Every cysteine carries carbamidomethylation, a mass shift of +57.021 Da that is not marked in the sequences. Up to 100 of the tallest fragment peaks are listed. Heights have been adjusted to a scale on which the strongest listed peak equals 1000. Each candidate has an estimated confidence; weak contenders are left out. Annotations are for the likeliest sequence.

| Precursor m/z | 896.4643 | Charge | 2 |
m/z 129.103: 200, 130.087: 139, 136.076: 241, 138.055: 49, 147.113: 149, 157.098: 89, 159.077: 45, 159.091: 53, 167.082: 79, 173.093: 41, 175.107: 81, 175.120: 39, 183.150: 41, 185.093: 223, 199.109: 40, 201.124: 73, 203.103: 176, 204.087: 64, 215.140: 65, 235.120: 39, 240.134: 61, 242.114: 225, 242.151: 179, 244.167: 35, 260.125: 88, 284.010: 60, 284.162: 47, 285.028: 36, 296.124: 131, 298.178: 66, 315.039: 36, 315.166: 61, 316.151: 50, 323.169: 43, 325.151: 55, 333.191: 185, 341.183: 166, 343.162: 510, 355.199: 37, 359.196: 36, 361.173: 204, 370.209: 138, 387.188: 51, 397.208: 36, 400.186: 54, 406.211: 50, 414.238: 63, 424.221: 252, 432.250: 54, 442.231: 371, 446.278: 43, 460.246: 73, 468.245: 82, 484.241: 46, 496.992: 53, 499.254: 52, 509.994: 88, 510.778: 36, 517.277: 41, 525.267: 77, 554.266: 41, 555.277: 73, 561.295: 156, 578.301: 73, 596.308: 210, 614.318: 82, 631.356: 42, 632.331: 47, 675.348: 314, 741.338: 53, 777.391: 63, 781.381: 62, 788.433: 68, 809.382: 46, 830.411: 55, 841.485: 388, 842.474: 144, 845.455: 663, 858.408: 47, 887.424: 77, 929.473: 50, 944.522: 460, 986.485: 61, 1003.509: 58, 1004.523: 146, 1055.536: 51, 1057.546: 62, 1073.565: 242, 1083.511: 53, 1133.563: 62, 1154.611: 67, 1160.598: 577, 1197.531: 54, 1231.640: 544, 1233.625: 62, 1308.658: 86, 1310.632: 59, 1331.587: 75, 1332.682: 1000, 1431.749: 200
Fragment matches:
147.113: y_1+
333.191: y_2+
446.278: y_3+
675.348: y_5+
788.433: y_6+
845.455: y_7+
944.522: y_8+
1073.565: y_9+
1160.598: y_10+
1332.682: y_12+
1431.749: y_13+
203.103: b_2+
260.125: b_3+
361.173: b_4+
460.246: b_5+
561.295: b_6+
632.331: b_7+
129.103: y_1-H2O+
130.087: y_1-NH3+
185.093: b_2-H2O+
242.114: b_3-H2O+
343.162: b_4-H2O+
442.231: b_5-H2O+
614.318: b_7-H2O+
986.485: b_11-H2O+
175.107: a_2+
432.250: a_5+
157.098: internal-VG
159.077: internal-TG
173.093: internal-TA
201.124: internal-TV
316.151: internal-SEV
359.196: internal-TGTV
387.188: internal-ASEV
400.186: internal-GIND
159.091: imm W
Candidate peptides:
  TTGTVTASEVGINDLWK: 0.99
Molecular formula: C78H126N20O28 | Monoisotopic mass: 1790.9050 Da | Precursor error: +5.0 ppm | Matched intensity: 56% | Species: Homo sapiens | Neutral mass: 1790.914 Da | Stretches of unproven order: N13-D14

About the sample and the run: Species of origin: Homo sapiens. Dissociation method: HCD.